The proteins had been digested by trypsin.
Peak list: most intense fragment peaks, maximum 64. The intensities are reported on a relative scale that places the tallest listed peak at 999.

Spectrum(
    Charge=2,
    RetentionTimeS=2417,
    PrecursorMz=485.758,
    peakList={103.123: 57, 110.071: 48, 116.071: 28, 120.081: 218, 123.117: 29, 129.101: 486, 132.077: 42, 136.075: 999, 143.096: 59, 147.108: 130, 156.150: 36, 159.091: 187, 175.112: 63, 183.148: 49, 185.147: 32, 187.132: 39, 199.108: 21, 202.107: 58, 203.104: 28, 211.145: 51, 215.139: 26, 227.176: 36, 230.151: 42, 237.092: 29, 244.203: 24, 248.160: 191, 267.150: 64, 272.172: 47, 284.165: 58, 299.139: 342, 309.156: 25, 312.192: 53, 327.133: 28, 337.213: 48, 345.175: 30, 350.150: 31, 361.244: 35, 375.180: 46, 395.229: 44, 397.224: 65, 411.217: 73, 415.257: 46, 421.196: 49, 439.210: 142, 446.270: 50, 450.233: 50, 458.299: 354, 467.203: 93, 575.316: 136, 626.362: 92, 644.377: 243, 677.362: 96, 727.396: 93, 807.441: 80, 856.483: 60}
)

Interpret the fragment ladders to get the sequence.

The precursor at m/z 485.758 with charge 2+ has a neutral mass of 969.501 Da.

The y series is read from the C-terminus and starts from water plus a proton (19.018):
y2 248.160: +229.142 = a gap, perhaps K + T
y3 361.244: +113.084 = L/I
y4 458.299: +97.055 = P
y5 644.377: +186.078 = W
y6 807.441: +163.064 = Y
Mass difference, last y ion to MH+: 163.07 = Y

What the steps support is YYWPL[229.142]; they leave the rest open. Each L may be isoleucine.

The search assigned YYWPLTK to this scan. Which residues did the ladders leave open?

TK weighs 229.143, for the gap of 229.142.
Peptide mass: 969.496 Da (calculated).

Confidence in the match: near certain, 99%
Assignments:
248.160	y2+
361.244	y3+
458.299	y4+
644.377	y5+
807.441	y6+
327.133	b2+
129.101	y1-H2O+
230.151	y2-H2O+
626.362	y5-H2O+
299.139	a2+
183.148	internal PL-CO
211.145	internal PL
215.139	internal LT
312.192	internal PLT
350.150	internal YW
397.224	internal WPL
136.075	imm. Y
159.091	imm. W